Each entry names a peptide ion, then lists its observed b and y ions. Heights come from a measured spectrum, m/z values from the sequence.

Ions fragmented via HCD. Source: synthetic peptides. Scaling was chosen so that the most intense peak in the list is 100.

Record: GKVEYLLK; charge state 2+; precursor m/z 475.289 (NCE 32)
147.113 = 36 y1
186.124 = 63 b2
260.197 = 30 y2
285.192 = 18 b3
373.281 = 13 y3
414.235 = 4 b4
446.779 = 9 y7++
536.344 = 23 y4
577.298 = 7 b5
665.387 = 44 y5
690.382 = 13 b6
764.455 = 100 y6
803.466 = 6 b7

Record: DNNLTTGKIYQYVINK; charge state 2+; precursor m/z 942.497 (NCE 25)
147.113 = 15 y1
230.077 = 16 b2
261.156 = 100 y2
344.120 = 36 b3
374.240 = 73 y3
457.204 = 30 b4
473.308 = 22 y4
558.252 = 22 b5
624.815 = 11 b11++
636.372 = 26 y5
706.346 = 54 b12++
714.398 = 20 y12++
755.880 = 31 b13++
764.430 = 12 y6
770.940 = 13 y13++
812.422 = 13 b14++
827.962 = 16 y14++
844.416 = 5 b8
884.983 = 82 y15++
927.493 = 47 y7
957.500 = 39 b9
1040.578 = 28 y8
1120.563 = 14 b10
1168.672 = 12 y9
1225.694 = 39 y10
1248.622 = 18 b11
1326.742 = 26 y11
1411.685 = 17 b12
1427.789 = 27 y12
1510.754 = 30 b13
1623.838 = 26 b14

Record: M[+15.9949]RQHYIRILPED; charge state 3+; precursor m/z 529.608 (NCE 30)
134.045 = 30 y1
263.087 = 2 y2
285.134 = 10 b4++
360.140 = 22 y3
366.666 = 5 b5++
432.202 = 2 b3
501.259 = 8 b7++
557.801 = 11 b8++
569.261 = 9 b4
614.343 = 100 b9++
727.390 = 40 b11++
742.409 = 3 y6
855.493 = 9 y7
1018.557 = 4 y8

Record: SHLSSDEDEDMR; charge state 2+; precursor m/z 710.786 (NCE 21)
225.098 = 100 b2
306.159 = 49 y2
338.182 = 64 b3
425.214 = 20 b4
550.229 = 9 y4
627.273 = 7 b6
665.256 = 8 y5
667.270 = 18 y11++
794.299 = 11 y6
871.343 = 6 b8
909.325 = 14 y7
996.357 = 22 y8
1083.390 = 84 y9
1115.412 = 41 b10
1196.474 = 93 y10

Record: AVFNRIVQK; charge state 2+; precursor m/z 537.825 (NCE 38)
147.113 = 30 y1
171.113 = 32 b2
275.171 = 12 y2
294.666 = 6 b5++
318.181 = 3 b3
374.240 = 8 y3
379.238 = 1 y6++
432.224 = 1 b4
452.772 = 15 y7++
487.324 = 2 y4
502.306 = 8 y8++
588.325 = 54 b5
643.425 = 7 y5
701.409 = 35 b6
757.468 = 29 y6
800.478 = 40 b7
904.536 = 100 y7
928.536 = 17 b8
1003.605 = 4 y8

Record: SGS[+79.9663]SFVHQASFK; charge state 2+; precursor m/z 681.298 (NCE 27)
147.113 = 54 y1
294.181 = 32 y2
312.059 = 9 b3
381.213 = 25 y3
452.250 = 26 y4
525.772 = 51 y9++
580.309 = 36 y5
717.368 = 100 y6
816.436 = 62 y7
963.505 = 34 y8